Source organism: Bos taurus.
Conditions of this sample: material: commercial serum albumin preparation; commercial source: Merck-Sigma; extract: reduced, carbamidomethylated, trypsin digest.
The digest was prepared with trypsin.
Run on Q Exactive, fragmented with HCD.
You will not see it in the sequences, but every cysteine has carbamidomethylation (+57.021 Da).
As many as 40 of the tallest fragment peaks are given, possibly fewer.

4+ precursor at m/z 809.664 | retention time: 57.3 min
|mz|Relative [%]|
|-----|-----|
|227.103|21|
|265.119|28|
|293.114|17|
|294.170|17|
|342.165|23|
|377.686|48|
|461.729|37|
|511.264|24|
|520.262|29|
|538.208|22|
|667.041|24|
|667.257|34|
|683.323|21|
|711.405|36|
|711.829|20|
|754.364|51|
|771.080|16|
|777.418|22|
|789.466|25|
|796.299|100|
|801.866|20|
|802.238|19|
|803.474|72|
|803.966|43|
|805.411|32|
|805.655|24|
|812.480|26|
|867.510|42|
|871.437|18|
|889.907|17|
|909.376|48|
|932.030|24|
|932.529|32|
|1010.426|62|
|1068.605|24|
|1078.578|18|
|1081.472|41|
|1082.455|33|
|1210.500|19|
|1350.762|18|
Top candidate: RHPEYAVSVLLRLAKEYEATLEECCAK
Probability: 99%
Competing matches: nothing close
Elemental formula: C141H227N39O44S2 | Calculated mass: 3234.6166 Da | Bond coverage: 15 of 26 | Protein: Albumin (ALB, P02769) | Location: 360-386 | Protein's organism: Bos taurus | Order not shown by the fragments: R1-H2, P3-E4, V7-R12, L13-A14, C24-K27
Assigned peaks: 538.208 = y_4, 667.257 = y_5, 796.299 = y_6, 909.376 = y_7, 1010.426 = y_8, 1081.472 = y_9, 1210.500 = y_10, 294.170 = b_2, 520.262 = b_4, 683.323 = b_5, 342.165 = b_5^2+, 754.364 = b_6, 377.686 = b_6^2+, 711.405 = b_12^2+, 803.474 = b_14^2+, 867.510 = b_15^2+, 932.030 = b_16^2+, 461.729 = b_8-H2O^2+, 511.264 = b_9-H2O^2+, 805.411 = precursor-NH3^4+, 227.103 = internal-PE, 265.119 = internal-EY-CO, 293.114 = internal-EY, 805.655 = precursor-NH3^4+ iso1, 932.529 = b_16^2+ iso1